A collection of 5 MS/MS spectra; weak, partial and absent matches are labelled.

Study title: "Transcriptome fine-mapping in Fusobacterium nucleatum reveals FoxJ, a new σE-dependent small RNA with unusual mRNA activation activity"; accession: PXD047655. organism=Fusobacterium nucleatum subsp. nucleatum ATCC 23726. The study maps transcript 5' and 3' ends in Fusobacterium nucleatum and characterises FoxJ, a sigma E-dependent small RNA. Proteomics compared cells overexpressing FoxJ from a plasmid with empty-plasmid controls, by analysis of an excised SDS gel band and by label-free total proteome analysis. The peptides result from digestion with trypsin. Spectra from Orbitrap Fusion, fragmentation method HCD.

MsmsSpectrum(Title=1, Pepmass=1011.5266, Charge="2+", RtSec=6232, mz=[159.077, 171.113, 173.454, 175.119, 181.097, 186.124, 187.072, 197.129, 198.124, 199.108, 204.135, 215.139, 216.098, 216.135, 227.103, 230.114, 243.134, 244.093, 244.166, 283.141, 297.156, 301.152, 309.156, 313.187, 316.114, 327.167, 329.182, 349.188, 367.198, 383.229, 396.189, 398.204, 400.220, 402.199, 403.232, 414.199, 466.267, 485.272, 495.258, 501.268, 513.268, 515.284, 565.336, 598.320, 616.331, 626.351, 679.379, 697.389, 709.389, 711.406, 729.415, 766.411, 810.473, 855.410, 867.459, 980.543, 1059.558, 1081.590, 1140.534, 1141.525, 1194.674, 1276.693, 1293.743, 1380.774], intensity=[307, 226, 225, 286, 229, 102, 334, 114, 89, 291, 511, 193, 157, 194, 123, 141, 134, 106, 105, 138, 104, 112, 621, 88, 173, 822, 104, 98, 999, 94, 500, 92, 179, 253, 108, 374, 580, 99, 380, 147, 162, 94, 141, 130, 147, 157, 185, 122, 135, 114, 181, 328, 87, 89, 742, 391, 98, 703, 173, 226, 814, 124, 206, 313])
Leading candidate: DAEPTQSVLTITSNVVYGK (prob. 99%)
Mods: none | Bond coverage: 14 of 18 | Order taken from the database: D1-A2, P4-Q6, G18-K19
What each peak is:
a2	159.077
int PT-CO	171.113
int PT-H2O	181.097
y2-H2O	186.124
b2	187.072
int LT-H2O	197.129
int PT	199.108
y2	204.135
int LT	215.139
int QS	216.098
int EP	227.103
int TQ	230.114
int SNV-H2O	283.141
int SNV	301.152
int PTQ-H2O	309.156
int NVV	313.187
b3	316.114
int PTQ	327.167
y3-H2O	349.188
y3	367.198
int SNVV	400.220
int TSNV	402.199
int PTQS	414.199
y4	466.267
int PTQSV	513.268
y5	565.336
int PTQSVL	626.351
y6	679.379
y7	766.411
y8	867.459
y9	980.543
y10	1081.590
y11	1194.674
y12	1293.743
y13	1380.774

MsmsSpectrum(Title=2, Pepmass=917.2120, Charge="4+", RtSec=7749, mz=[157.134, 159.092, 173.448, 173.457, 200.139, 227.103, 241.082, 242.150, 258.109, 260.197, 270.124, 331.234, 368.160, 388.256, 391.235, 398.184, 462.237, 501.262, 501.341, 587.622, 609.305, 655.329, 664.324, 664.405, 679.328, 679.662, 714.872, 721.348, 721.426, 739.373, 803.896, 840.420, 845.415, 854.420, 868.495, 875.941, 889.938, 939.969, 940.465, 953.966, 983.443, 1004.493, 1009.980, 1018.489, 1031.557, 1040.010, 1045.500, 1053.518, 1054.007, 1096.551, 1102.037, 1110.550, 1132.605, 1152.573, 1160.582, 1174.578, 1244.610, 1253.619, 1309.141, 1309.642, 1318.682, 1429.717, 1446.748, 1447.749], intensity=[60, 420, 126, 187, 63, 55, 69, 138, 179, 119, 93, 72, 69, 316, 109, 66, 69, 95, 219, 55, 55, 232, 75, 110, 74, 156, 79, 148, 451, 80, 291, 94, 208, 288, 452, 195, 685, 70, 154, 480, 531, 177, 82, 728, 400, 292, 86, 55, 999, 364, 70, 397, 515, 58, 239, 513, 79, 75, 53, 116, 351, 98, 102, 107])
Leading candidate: RMAAAYGFDIGRPAETAQEAIQWTYFGYLGAIK (prob. 99%)
Mods: none | Bond coverage: 23 of 32 | Order taken from the database: R1-A5, F8-D9, I10-R12, P13-A14, I32-K33
What each peak is:
Imm-W	159.092
int IQ	242.150
int QE	258.109
y2	260.197
y3	331.234
int YGF	368.160
y4	388.256
b5	501.262
y5	501.341
b12 2+	655.329
b6	664.324
y6	664.405
b19 3+	679.328
b19 3+ isotope	679.662
y12-H2O 2+	714.872
b7	721.348
y7	721.426
b14 2+	739.373
b15 2+	803.896
b23 3+	845.415
b16 2+	854.420
y8	868.495
b17 2+	889.938
b18 2+	953.966
b9	983.443
b19-NH3 2+	1009.980
b19 2+	1018.489
y9	1031.557
b20-NH3 2+	1045.500
b20 2+	1054.007
b21-NH3 2+	1102.037
b21 2+	1110.550
y10	1132.605
b22 2+	1174.578
b24-H2O 2+	1309.141
b12	1309.642
y11	1318.682
y12-NH3	1429.717
y12	1446.748
y12 isotope	1447.749

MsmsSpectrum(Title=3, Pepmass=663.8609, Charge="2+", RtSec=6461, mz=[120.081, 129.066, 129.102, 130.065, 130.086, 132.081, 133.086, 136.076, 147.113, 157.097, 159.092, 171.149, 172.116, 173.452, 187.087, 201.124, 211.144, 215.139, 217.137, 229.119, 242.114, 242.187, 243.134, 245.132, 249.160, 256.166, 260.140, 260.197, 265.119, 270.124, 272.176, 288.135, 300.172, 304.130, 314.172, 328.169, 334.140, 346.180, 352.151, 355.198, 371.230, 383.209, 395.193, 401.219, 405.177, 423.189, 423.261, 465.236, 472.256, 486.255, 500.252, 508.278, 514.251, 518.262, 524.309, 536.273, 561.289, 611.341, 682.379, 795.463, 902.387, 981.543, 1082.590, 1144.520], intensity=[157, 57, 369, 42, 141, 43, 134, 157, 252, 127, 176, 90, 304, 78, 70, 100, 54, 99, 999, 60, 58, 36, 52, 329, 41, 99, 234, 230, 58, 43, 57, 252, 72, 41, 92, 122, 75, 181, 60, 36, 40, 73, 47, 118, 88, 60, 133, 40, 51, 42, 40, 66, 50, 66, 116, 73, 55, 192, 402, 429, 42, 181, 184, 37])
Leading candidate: MLTWLASTYIK (prob. 99%)
Mods: none | Bond coverage: 9 of 10 | Order taken from the database: M1-L2
What each peak is:
y1-H2O	129.102
y1-NH3	130.086
Imm-Y	136.076
y1	147.113
Imm-W	159.092
int LT	215.139
a2	217.137
y2-H2O	242.187
b2	245.132
int TW-CO	260.140
y2	260.197
int TY	265.119
int TW-H2O	270.124
int WL-CO	272.176
int TW	288.135
int WL	300.172
b3-H2O	328.169
int STY-H2O	334.140
b3	346.180
int STY	352.151
int LTW-H2O	383.209
int LTW	401.219
int ASTY	423.189
y3	423.261
int STYI	465.236
int TWLA	472.256
b4-H2O	514.251
y4	524.309
y5	611.341
y6	682.379
y7	795.463
y8	981.543
y9	1082.590

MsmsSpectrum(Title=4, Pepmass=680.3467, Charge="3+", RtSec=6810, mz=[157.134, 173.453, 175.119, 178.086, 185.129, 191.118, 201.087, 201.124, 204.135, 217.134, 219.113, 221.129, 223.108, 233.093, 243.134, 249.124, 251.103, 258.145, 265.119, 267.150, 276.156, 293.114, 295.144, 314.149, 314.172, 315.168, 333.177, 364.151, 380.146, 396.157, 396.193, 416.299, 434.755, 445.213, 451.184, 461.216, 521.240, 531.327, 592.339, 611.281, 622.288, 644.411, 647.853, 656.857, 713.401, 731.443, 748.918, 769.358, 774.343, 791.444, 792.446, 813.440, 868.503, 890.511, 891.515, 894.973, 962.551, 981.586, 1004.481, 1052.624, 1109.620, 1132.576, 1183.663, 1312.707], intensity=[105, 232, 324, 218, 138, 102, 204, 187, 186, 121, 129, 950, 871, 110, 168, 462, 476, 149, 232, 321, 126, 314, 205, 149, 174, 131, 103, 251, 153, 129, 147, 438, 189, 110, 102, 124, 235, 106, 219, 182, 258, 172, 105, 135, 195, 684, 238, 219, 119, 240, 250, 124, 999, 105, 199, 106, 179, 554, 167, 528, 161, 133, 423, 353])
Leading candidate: YSYEALEMALHSLDIKR (prob. 99%)
Mods: none | Bond coverage: 14 of 16 | Order taken from the database: Y1-S2, I15-K16
What each peak is:
int AL-CO	157.134
y1	175.119
int AL	185.129
int EA	201.087
int SL	201.124
a2	223.108
b2-H2O	233.093
int LE	243.134
b2	251.103
int YE-CO	265.119
int YE	293.114
int EAL	314.172
int YEA	364.151
int SYE	380.146
b3-H2O	396.157
y3	416.299
y7 2+	434.755
int ALEM	445.213
int SYEA	451.184
y4	531.327
y10 2+	592.339
y5	644.411
y11-H2O 2+	647.853
y11 2+	656.857
y12 2+	713.401
y6	731.443
y13 2+	748.918
y14 2+	813.440
y7	868.503
y15 2+	894.973
y8	981.586
y9	1052.624
y10	1183.663
y11	1312.707
Likely co-fragmented peptide: FFSQPFSVAEQFTGMEGK (3+), giving y2 204.135, b2 295.144, y3 333.177, y5 521.240, y6 622.288, y7 769.358

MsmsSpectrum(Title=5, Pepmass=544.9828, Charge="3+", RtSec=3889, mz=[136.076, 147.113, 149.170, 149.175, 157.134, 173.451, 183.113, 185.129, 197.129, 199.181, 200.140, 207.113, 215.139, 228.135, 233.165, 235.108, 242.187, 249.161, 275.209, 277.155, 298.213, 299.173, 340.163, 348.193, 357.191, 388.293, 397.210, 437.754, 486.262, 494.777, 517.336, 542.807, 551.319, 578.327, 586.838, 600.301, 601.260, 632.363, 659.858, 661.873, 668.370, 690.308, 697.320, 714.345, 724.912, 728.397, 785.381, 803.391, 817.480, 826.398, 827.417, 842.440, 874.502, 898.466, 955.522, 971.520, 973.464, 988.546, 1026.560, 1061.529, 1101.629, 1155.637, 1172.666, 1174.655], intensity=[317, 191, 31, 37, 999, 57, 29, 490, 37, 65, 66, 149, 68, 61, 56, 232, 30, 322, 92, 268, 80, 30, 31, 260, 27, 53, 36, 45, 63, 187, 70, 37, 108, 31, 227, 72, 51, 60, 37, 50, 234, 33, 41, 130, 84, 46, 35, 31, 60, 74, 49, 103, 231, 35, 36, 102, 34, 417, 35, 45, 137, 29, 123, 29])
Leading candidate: ALLYAINGGKDELKK (prob. 50%); else ALLYAINGGKDEIKK (prob. 50%)
What each peak is, assuming the first:
Imm-Y	136.076
y1	147.113
a2	157.134
b2	185.129
int IN-CO	200.140
int YA-CO	207.113
int IN	228.135
int YA	235.108
int LK	242.187
int LY-CO	249.161
y2	275.209
int LY	277.155
b3	298.213
int AIN	299.173
int LYA	348.193
int NGGK	357.191
y3	388.293
y8 2+	437.754
y9-NH3 2+	486.262
y9 2+	494.777
y4	517.336
y10-NH3 2+	542.807
y10 2+	551.319
y11-NH3 2+	578.327
y11 2+	586.838
y5	632.363
y12-NH3 2+	659.858
y12 2+	668.370
y13 2+	724.912
y7	817.480
y8	874.502
y9-NH3	971.520
y9	988.546
y10	1101.629
y11-NH3	1155.637
y11	1172.666